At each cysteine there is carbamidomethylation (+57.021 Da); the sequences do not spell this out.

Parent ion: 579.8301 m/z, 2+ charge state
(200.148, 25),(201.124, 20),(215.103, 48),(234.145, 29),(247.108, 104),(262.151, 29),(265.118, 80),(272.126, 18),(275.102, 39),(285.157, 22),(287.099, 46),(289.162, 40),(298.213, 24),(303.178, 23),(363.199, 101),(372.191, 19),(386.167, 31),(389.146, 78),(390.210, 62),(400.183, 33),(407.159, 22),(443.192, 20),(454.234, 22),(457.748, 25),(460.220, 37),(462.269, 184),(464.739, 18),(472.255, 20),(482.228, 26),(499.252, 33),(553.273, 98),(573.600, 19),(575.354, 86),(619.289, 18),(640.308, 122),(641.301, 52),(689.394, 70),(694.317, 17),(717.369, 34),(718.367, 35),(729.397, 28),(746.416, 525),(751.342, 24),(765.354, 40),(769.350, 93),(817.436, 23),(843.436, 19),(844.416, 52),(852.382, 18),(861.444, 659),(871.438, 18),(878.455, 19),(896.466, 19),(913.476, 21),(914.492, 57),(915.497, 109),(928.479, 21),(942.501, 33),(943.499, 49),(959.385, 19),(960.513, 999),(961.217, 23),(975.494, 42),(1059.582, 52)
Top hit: VVVDGNIVTSR, probability 0.99
Mods: none
Error: +4.5 ppm
Intensity explained: 64%
Cleavages seen: 9 of 10
Residues the ladder does not order: S10-R11
Peak identities: int. VT = 201.124, int. VD = 215.103, y2 = 262.151, int. VDG = 272.126, int. GNI = 285.157, int. DGN = 287.099, b3 = 298.213, y3 = 363.199, int. VDGN = 386.167, int. DGNI = 400.183, y4 = 462.269, y5 = 575.354, y6 = 689.394, y7-NH3 = 729.397, y7 = 746.416, y8-H2O = 843.436, y8-NH3 = 844.416, y8 = 861.444, y9-H2O = 942.501, y9 = 960.513, y10 = 1059.582
Probably co-isolated: EYNVEANM(ox)ESYTNR [z=3] - y2 = 289.162, y3 = 390.210, b3 = 407.159, y4 = 553.273, y5 = 640.308, y6 = 769.350

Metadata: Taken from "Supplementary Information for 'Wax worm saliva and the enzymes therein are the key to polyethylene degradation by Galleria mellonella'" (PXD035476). Source species: Galleria mellonella. Recorded for this sample: material: saliva; time: larva; medium: beeswax. The enzyme used for digestion was trypsin. Mass spectrometer used: Q Exactive HF.